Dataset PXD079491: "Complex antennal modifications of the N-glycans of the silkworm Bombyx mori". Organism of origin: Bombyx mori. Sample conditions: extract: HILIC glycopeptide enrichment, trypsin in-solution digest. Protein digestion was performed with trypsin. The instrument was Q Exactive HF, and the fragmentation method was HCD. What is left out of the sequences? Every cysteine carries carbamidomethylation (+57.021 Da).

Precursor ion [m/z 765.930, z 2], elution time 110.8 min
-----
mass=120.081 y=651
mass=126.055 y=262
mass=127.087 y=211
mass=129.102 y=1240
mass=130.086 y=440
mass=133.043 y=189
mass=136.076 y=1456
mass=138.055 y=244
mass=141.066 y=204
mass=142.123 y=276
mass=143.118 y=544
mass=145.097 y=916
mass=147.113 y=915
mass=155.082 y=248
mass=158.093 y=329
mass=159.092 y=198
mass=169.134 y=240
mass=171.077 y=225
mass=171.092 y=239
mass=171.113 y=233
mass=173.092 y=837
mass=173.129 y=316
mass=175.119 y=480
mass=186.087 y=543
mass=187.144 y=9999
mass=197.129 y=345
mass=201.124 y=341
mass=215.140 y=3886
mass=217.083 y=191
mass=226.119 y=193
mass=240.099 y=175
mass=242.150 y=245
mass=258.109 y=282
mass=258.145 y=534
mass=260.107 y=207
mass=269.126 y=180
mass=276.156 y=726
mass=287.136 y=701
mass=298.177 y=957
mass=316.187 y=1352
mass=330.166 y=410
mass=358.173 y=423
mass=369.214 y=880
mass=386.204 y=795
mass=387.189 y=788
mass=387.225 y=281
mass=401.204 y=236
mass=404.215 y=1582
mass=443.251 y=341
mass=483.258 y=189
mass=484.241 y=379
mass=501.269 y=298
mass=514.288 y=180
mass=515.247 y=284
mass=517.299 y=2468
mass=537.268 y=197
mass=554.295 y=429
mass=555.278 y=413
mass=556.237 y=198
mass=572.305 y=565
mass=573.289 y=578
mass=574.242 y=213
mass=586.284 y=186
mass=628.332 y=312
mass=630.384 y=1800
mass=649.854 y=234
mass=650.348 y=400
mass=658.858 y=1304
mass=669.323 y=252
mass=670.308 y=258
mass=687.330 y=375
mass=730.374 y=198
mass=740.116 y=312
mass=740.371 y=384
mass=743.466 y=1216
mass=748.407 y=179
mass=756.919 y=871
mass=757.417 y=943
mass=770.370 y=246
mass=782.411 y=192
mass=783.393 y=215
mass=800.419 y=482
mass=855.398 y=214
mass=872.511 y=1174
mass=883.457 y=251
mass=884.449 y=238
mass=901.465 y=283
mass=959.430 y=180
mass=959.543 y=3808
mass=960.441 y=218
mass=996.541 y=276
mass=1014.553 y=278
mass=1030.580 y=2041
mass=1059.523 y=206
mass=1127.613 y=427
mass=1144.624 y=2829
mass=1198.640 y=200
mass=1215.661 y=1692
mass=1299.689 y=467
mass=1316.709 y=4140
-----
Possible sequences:
* TITANASEIIIQEK (confident)
Modified residues: none
Chemical formula: C66H115N17O24
Matched intensity: 82%
Cleavages seen: 12 of 13
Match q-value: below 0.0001
Species: Bombyx mori
Observed mass: 1529.845 Da
Fragment assignments:
| m/z | ion |
|---|---|
| 187.14 | a2 |
| 1316.71 | y12 |
| 215.14 | b2 |
| 959.54 | y8 |
| 1144.62 | y10 |
| 517.30 | y4 |
| 1030.58 | y9 |
| 630.38 | y5 |
| 1215.66 | y11 |
| 404.22 | y3 |
| 316.19 | b3 |
| 658.86 | y12++ |
| 129.10 | y1-H2O |
| 743.47 | y6 |
| 872.51 | y7 |
| 298.18 | b3-H2O |
| 757.42 | parent-NH3++ |
| 145.10 | int. TA-CO |
| 147.11 | y1 |
| 369.21 | b4-H2O |
| 756.92 | parent-H2O++ |
| 173.09 | int. TA |
| 386.20 | y3-H2O |
| 387.19 | y3-NH3 |
| 276.16 | y2 |
| 287.14 | int. TAN |
| 572.31 | b6 |
| 186.09 | int. AN |
| 258.15 | y2-H2O |
| 1299.69 | y12-NH3 |
| 130.09 | y1-NH3 |
| 554.30 | b6-H2O |
| 358.17 | int. TANA |
| 555.28 | b6-NH3 |
| 330.17 | int. SEI |
| 650.35 | y12-NH3++ |
| 484.24 | b5-NH3 |
| 197.13 | b2-H2O |
| 443.25 | int. SEII |
| 158.09 | int. AN-CO |
| 501.27 | b5 |
| 901.47 | b9 |
| 258.11 | int. QE |
| 387.23 | b4 |
| 1014.55 | b10 |
| 996.54 | b10-H2O |
| 883.46 | b9-H2O |
| 155.08 | int. TA-H2O |
| 770.37 | b8-H2O |
| 242.15 | int. IQ |
| 401.20 | int. ASEI |
| 649.85 | y12-H2O++ |
| 1198.64 | y11-NH3 |
| 217.08 | int. SE |
| 483.26 | b5-H2O |
| 269.13 | int. TAN-H2O |
| 240.10 | int. QE-H2O |